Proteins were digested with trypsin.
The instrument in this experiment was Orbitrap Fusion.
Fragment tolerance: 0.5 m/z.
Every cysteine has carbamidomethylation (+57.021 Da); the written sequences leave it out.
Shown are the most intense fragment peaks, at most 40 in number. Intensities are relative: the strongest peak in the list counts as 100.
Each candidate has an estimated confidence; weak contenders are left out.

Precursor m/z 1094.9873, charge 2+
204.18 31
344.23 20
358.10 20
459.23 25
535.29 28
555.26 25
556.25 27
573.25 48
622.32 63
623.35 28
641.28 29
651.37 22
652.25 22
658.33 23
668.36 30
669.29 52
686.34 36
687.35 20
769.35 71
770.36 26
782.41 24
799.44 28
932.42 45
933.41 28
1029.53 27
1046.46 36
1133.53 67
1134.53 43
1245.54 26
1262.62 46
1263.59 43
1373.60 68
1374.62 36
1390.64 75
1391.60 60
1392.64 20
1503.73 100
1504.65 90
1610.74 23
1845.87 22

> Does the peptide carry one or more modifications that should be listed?
No, none to report.

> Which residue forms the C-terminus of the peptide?
K, that is, lysine.

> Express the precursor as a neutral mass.
2187.960 Da, calculated as (m/z − 1.00728) × 2.

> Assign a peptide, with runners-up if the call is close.
NTQNDIIQESNYFSDSEGK (99%)

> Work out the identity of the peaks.
  204.18 y2
  344.23 b3
  535.29 y5
  555.26 b5-H2O
  556.25 b5-NH3
  573.25 b5
  622.32 y6
  623.35 y6 iso1
  658.33 a6
  668.36 b6-H2O
  669.29 b6-NH3
  686.34 b6
  687.35 b6 iso1
  769.35 y7
  770.36 y7 iso1
  782.41 b7-NH3
  799.44 b7
  932.42 y8
  933.41 y8 iso1
  1046.46 y9
  1133.53 y10
  1134.53 y10 iso1
  1245.54 y11-NH3
  1262.62 y11
  1263.59 y11 iso1
  1373.60 y12-NH3
  1374.62 y12-NH3 iso1
  1390.64 y12
  1391.60 y12 iso1
  1503.73 y13
  1504.65 y13 iso1
  1845.87 y16

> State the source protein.
Uncharacterized protein (Nmar_1436, A9A3S0), residues 83 to 101.

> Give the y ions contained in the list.
y2, y5, y6, y7, y8, y9, y10, y11, y12, y13 and y16.